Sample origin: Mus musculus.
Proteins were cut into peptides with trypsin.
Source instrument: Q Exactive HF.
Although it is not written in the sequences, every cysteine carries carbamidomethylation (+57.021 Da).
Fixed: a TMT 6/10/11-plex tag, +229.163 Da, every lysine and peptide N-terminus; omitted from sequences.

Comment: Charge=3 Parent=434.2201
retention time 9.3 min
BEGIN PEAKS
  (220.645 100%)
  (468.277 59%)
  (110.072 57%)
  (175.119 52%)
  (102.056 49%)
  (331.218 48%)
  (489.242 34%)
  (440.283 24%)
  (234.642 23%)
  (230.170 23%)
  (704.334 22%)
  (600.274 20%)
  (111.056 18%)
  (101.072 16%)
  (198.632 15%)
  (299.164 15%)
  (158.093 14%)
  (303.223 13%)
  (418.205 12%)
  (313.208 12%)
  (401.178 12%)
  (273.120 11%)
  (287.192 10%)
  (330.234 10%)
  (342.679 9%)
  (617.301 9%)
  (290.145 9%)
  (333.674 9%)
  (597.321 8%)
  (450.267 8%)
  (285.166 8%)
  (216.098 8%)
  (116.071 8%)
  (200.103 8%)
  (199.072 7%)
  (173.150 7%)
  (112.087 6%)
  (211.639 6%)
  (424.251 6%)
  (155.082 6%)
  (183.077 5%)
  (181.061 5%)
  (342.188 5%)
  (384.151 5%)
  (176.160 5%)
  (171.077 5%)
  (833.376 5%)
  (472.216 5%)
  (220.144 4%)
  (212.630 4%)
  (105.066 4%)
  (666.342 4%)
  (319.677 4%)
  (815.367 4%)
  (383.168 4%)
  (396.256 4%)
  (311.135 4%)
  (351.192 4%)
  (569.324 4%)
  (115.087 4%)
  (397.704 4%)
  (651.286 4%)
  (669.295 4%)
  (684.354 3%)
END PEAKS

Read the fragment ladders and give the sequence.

In neutral form, the 3+ precursor at m/z 434.2201 has a mass of 1299.638 Da.

y ladder as read from the C-terminus, with water plus a proton (19.018) as the base:
y1 175.119: +156.101 = R
y2 290.145: +115.026 = D
y3 418.205: +128.060 = Q
y4 489.242: +71.037 = A
y5 617.301: +128.059 = Q
y6 704.334: +87.033 = S
y7 833.376: +129.042 = E
Remaining mass between the last y ion and MH+: 467.27 = possibly H + T, after taking off the terminal +229.16

From the N-terminus, the b series, with one proton (1.007) as its origin:
b1 331.218: +330.211 = T with the terminal +229.16
b2 468.277: +137.059 = H
b3 597.321: +129.044 = E
b4 684.354: +87.033 = S

The peptide assignment is THESQAQDR, for which the calculated mass is 1299.637 Da.

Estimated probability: 0.99
Annotation: 468.277 b2, 110.072 imm. H, 175.119 y1, 102.056 imm. E, 331.218 b1, 489.242 y4, 440.283 a2, 234.642 b2 2+, 230.170 tag ion, 704.334 y6, 600.274 y5-NH3, 101.072 imm. Q, 299.164 b3 2+, 158.093 y1-NH3, 303.223 a1, 418.205 y3, 401.178 y3-NH3, 273.120 y2-NH3, 342.679 b4 2+, 617.301 y5, 290.145 y2, 333.674 b4-H2O 2+, 597.321 b3, 450.267 b2-H2O, 216.098 internal SQ, 200.103 internal QA, 112.087 imm. R-NH3, 833.376 y7, 472.216 y4-NH3, 666.342 b4-H2O, 815.367 y7-H2O, 569.324 a3, 397.704 b5-H2O 2+, 684.354 b4